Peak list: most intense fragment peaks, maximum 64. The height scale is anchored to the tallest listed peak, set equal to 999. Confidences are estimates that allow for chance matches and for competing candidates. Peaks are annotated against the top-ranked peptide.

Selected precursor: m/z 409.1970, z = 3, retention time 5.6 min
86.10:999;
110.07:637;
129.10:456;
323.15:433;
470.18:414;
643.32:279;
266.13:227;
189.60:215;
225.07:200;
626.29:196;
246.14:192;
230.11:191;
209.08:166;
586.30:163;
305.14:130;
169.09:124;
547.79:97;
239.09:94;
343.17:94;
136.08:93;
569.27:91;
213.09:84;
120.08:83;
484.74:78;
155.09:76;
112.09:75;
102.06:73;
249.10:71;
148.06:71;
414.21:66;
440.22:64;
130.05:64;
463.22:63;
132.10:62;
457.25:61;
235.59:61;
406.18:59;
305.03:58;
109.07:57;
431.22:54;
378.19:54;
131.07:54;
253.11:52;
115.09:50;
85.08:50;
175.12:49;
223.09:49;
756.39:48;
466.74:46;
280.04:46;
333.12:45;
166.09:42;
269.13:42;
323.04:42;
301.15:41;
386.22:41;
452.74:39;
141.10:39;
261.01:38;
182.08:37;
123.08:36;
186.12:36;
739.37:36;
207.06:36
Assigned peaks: 86.10 imm. L/I, 102.06 imm. E, 110.07 imm. H, 112.09 imm. R-NH3, 213.09 y2-NH3, 230.11 y2, 235.59 b4^2, 249.10 b2-NH3, 266.13 b2, 301.15 y3, 305.14 b3-H2O, 323.15 b3, 333.12 int(QGM[+15.9949]), 343.17 int(GER), 440.22 y4-NH3, 457.25 y4, 463.22 b8^2, 470.18 b4, 569.27 y5-NH3, 586.30 y5, 626.29 y6-NH3, 643.32 y6, 739.37 y7-NH3, 756.39 y7
Candidate: HQGM[+15.9949]LGERAPN [secure, 99%]
Modified residues: oxidation on M4
Chemical formula: C49H80N18O17S
Calculated monoisotopic mass: 1224.5670 Da
Matched intensity: 59%
Bond coverage: 8 of 10
Organism: Nitrospira moscoviensis
Measured neutral mass: 1224.569 Da

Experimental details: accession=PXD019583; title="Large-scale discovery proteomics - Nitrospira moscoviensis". The sample comes from Nitrospira moscoviensis. Sample details: strain: M-1; genome: NZ_CP011801.1; material: cells; medium: NOB mineral salts medium with nitrite; setting: membrane bioreactor, steady state; extract: membrane protein fraction (DDM solubilised). Proteolysis was carried out with chymotrypsin. Analysis was carried out on Q Exactive.